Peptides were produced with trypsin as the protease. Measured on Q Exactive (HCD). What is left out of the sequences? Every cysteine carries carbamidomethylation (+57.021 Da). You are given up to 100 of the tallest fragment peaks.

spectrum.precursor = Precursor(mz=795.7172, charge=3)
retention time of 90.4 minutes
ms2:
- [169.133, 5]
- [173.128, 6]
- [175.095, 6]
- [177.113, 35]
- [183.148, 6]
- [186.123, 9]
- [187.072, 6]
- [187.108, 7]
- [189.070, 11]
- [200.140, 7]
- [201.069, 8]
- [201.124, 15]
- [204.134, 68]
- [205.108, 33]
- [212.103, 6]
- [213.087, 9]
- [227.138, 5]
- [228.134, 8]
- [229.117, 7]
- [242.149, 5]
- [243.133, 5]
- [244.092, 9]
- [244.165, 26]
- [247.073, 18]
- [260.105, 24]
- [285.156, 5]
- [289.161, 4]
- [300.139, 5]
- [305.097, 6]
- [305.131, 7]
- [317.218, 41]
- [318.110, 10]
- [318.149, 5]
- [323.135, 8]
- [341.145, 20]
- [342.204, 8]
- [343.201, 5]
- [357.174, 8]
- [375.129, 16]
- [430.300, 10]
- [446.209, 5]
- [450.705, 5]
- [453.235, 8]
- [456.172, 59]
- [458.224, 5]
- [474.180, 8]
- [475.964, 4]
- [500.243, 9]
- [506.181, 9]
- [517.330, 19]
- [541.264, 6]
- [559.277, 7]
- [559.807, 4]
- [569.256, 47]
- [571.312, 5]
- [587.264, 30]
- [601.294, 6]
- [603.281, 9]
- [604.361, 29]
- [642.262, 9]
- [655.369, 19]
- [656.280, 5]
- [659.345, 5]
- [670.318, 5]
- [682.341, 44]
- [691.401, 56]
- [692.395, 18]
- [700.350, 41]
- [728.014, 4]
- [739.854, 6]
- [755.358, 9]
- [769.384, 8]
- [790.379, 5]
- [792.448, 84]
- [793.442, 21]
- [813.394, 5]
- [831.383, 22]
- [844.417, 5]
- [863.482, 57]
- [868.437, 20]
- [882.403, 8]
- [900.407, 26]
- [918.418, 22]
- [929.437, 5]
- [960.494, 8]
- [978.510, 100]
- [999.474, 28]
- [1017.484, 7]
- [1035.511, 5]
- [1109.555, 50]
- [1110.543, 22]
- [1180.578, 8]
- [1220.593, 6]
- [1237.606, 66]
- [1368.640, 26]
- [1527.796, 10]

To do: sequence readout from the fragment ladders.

Precursor neutral mass is 2384.130 Da (m/z 795.7172, charge state 3+).

The y series goes from the C-terminus, and its starting value is water plus a proton (19.018):
y2 204.134: +185.116 = perhaps G + K (order unknown)
y3 317.218: +113.084 = L/I
y4 430.300: +113.082 = L/I
y5 517.330: +87.030 = S
y6 604.361: +87.031 = S
y7 691.401: +87.040 = S
y8 792.448: +101.047 = T
y9 863.482: +71.034 = A
y10 978.510: +115.028 = D
y11 1109.555: +131.045 = M
y12 1180.578: +71.023 = A
y13 1237.606: +57.028 = G
y14 1368.640: +131.034 = M
MH+ - last y ion: 1016.50 = an unread stretch

Start at 1.007 (a proton) and follow the b series from the N-terminus:
b? 474.180: +473.173 = an unread stretch
b? 587.264: +113.084 = L/I
b? 700.350: +113.086 = L/I
b? 831.383: +131.033 = M
b? 918.418: +87.035 = S
b? 1017.484: +99.066 = V

Together the steps give [gap 473.173]LLMSVMGAMDATSSSLL[gap 185.116], with each open stretch written as its mass. Read L as L or I.

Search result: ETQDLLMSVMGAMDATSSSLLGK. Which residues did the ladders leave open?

Gap 473.173 -> ETQD (473.176)
Gap 185.116 -> GK (185.116)
Total: 2384.127 Da calculated, 2384.130 Da from the precursor.

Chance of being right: 99%
What each peak is: int(SL-CO) = 173.128, y2-H2O+ = 186.123, int(DA) = 187.072, y2-NH3+ = 187.108, int(MG) = 189.070, int(SL) = 201.124, y2+ = 204.134, b2-H2O+ = 213.087, int(DL) = 229.117, int(QD) = 244.092, int(MD) = 247.073, int(MGA) = 260.105, y3+ = 317.218, int(AMD) = 318.110, int(MSV) = 318.149, b3-H2O+ = 341.145, int(QDL) = 357.174, int(GAMD) = 375.129, y4+ = 430.300, b4-H2O+ = 456.172, int(TQDL) = 458.224, b4+ = 474.180, y5+ = 517.330, b5-H2O+ = 569.256, b5+ = 587.264, y6+ = 604.361, b6-H2O+ = 682.341, y7+ = 691.401, b6+ = 700.350, y8+ = 792.448, b7-H2O+ = 813.394, b7+ = 831.383, y9+ = 863.482, b8-H2O+ = 900.407, b8+ = 918.418, y10-H2O+ = 960.494, y10+ = 978.510, b9-H2O+ = 999.474, b9+ = 1017.484, y11+ = 1109.555, y12+ = 1180.578, y13-NH3+ = 1220.593, y13+ = 1237.606, y14+ = 1368.640